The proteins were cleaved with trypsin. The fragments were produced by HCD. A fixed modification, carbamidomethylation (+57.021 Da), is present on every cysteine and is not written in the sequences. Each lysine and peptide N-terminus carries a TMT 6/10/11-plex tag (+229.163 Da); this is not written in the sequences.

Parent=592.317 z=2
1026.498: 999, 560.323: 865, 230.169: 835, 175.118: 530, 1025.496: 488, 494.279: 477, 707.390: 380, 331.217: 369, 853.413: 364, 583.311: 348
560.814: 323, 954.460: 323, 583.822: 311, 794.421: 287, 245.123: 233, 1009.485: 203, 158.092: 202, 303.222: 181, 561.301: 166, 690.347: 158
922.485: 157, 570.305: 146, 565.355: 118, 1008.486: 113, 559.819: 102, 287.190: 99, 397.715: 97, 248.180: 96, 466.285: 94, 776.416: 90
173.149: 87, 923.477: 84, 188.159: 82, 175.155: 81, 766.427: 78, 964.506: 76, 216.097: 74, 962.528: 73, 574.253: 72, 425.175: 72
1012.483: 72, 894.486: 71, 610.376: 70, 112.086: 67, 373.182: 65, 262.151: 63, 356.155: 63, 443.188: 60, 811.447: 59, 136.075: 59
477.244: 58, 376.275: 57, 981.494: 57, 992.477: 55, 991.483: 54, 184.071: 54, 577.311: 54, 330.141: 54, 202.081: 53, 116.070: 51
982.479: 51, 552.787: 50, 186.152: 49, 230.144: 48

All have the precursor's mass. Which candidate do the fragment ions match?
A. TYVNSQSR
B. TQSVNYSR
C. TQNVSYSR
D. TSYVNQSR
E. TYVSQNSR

The peptide is TYVNSQSR (A). How many b and y ions match? 10 for A, 5 for B, 5 for C, 6 for D and 7 for E.

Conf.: 0.99
Labelled peaks: [(112.086, "immonium R-NH3"), (136.075, "immonium Y"), (158.092, "y1-NH3"), (175.118, "y1"), (230.169, "tag ion"), (245.123, "y2-NH3"), (262.151, "y2"), (303.222, "a1"), (330.141, "int(NSQ)"), (331.217, "b1"), (373.182, "y3-NH3"), (466.285, "a2"), (477.244, "y4"), (494.279, "b2"), (565.355, "a3"), (574.253, "y5-NH3"), (583.311, "parent-H2O^2"), (690.347, "y6"), (707.390, "b4"), (766.427, "a5"), (776.416, "b5-H2O"), (794.421, "b5"), (853.413, "y7"), (894.486, "a6"), (922.485, "b6"), (992.477, "b7-NH3")]